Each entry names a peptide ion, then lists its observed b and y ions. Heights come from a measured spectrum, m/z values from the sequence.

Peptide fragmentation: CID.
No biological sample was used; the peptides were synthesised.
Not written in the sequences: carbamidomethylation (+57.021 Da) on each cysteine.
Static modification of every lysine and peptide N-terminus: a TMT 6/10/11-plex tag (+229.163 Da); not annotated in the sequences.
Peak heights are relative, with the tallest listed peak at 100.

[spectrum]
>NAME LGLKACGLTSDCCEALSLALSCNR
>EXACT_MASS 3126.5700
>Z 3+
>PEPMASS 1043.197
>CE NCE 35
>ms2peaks
343.254/7 (b1+),
400.276/2 (b2+),
435.812/7 (b4++),
449.193/5 (y3+),
460.735/1 (y8++),
471.331/5 (b5++),
513.360/7 (b3+),
536.225/25 (y4+),
551.346/11 (b6++),
579.857/16 (b7++),
617.316/2 (y11++),
636.399/27 (b8++),
649.309/28 (y5+),
686.923/28 (b9++),
720.346/40 (y6+),
730.439/15 (b10++),
777.347/3 (y13++),
787.952/79 (b11++),
833.430/28 (y7+),
834.861/12 (y14++),
867.968/19 (b12++),
870.618/11 (b4+),
878.377/12 (y15++),
920.462/75 (y8+),
928.900/14 (y16++),
941.655/15 (b5+),
947.983/17 (b13++),
985.442/9 (y17++),
1012.504/100 (b14++),
1013.953/41 (y18++),
1033.546/21 (y9+),
1048.023/23 (b15++),
1093.969/2 (y19++),
1101.685/6 (b6+),
1104.583/95 (y10+),
1129.487/6 (y20++),
1148.081/37 (b17++),
1158.707/6 (b7+),
1204.623/12 (b18++),
1233.626/15 (y11+),
1240.142/61 (b19++),
1271.791/15 (b8+),
1296.684/28 (b20++),
1308.116/8 (y21++),
1340.200/9 (b21++),
1364.658/5 (y22++),
1372.839/8 (b9+),
1393.169/15 (y23++),
1393.656/37 (y12+),
1420.215/4 (b22++),
1459.871/5 (b10+),
1477.236/13 (b23++),
1553.687/35 (y13+),
1574.898/8 (b11+),
1668.714/10 (y14+),
1755.746/10 (y15+),
1856.794/9 (y16+),
1969.878/1 (y17+)

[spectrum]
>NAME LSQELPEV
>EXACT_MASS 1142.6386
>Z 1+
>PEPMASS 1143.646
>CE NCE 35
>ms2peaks
343.254/2 (b1+),
344.182/1 (y3+),
430.286/2 (b2+),
558.345/6 (b3+),
687.387/38 (b4+),
800.472/45 (b5+),
801.399/100 (y7+),
897.524/1 (b6+),
1026.567/3 (b7+)

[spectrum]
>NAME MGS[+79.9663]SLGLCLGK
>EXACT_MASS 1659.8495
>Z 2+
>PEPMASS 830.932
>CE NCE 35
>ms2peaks
361.211/14 (b1+),
376.276/31 (y1+),
418.232/13 (b2+),
433.297/33 (y2+),
546.381/26 (y3+),
585.231/4 (b3+),
650.830/1 (y10++),
672.263/14 (b4+),
706.412/48 (y4+),
785.347/35 (b5+),
819.496/14 (y5+),
842.368/9 (b6+),
876.517/68 (y6+),
955.452/22 (b7+),
989.602/21 (y7+),
1076.634/100 (y8+),
1115.483/12 (b8+),
1228.567/14 (b9+),
1243.632/5 (y9+),
1285.588/9 (b10+),
1300.653/4 (y10+)

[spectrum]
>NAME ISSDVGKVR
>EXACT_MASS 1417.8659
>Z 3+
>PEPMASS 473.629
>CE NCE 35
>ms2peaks
175.119/4 (y1+),
316.226/1 (y3++),
343.254/3 (b1+),
344.737/3 (y4++),
394.271/100 (y5++),
430.286/4 (b2+),
451.785/15 (y6++),
538.817/2 (y8++),
573.350/6 (b7++),
622.884/7 (b8++),
631.445/12 (y3+),
632.345/63 (b4+)

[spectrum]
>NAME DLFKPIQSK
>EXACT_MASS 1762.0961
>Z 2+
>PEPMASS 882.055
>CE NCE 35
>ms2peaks
345.197/8 (b1+),
376.276/5 (y1+),
458.281/6 (b2+),
463.308/8 (y2+),
481.807/1 (b4++),
579.884/9 (y6++),
586.876/2 (b6++),
591.366/10 (y3+),
605.350/9 (b3+),
650.905/4 (b7++),
653.418/6 (y7++),
694.421/2 (b8++),
704.450/3 (y4+),
709.960/100 (y8++),
801.503/68 (y5+),
962.608/41 (b4+),
1059.660/1 (b5+),
1158.761/11 (y6+),
1172.744/7 (b6+),
1300.803/6 (b7+),
1305.829/6 (y7+),
1387.835/2 (b8+),
1418.914/6 (y8+)

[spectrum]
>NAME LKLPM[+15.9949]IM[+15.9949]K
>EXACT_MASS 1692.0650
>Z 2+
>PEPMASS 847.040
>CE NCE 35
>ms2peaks
376.276/1 (y1+),
700.512/3 (b2+),
783.431/100 (y4+),
813.596/6 (b3+),
880.483/2 (y5+),
993.567/1 (y6+)

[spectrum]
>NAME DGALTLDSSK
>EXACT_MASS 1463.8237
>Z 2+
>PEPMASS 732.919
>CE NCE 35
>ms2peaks
345.197/100 (b1+),
376.276/9 (y1+),
402.219/3 (b2+),
463.308/4 (y2+),
473.256/13 (b3+),
496.795/1 (y7++),
532.313/3 (y8++),
550.340/76 (y3+),
586.340/16 (b4+),
665.367/15 (y4+),
687.387/12 (b5+),
778.451/9 (y5+),
800.472/7 (b6+),
879.498/15 (y6+),
915.498/56 (b7+),
992.583/8 (y7+),
1002.531/3 (b8+),
1063.620/3 (y8+),
1089.562/3 (b9+),
1120.641/51 (y9+)

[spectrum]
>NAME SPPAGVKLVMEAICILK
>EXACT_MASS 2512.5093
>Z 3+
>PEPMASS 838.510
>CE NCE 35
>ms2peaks
301.726/1 (y3++),
317.202/13 (b1+),
376.276/36 (y1+),
414.255/1 (b2+),
473.801/18 (y6++),
489.360/27 (y2+),
511.308/1 (b3+),
538.323/2 (y7++),
548.350/17 (b7++),
582.345/5 (b4+),
602.444/16 (y3+),
603.843/5 (y8++),
604.892/20 (b8++),
639.366/4 (b5+),
653.377/3 (y9++),
654.426/40 (b9++),
709.919/3 (y10++),
719.946/28 (b10++),
738.435/7 (b6+),
762.474/40 (y4+),
784.468/38 (b11++),
819.986/63 (b12++),
875.559/16 (y5+),
876.528/39 (b13++),
888.548/8 (y11++),
938.082/5 (y12++),
946.596/19 (y6+),
956.544/25 (b14++),
966.593/6 (y13++),
1002.112/3 (y14++),
1013.086/11 (b15++),
1050.638/8 (y15++),
1069.628/23 (b16++),
1075.638/10 (y7+),
1095.693/2 (b7+),
1099.164/100 (y16++),
1206.679/18 (y8+),
1208.777/5 (b8+),
1305.747/6 (y9+),
1307.845/2 (b9+),
1418.831/3 (y10+),
1567.928/1 (b11+)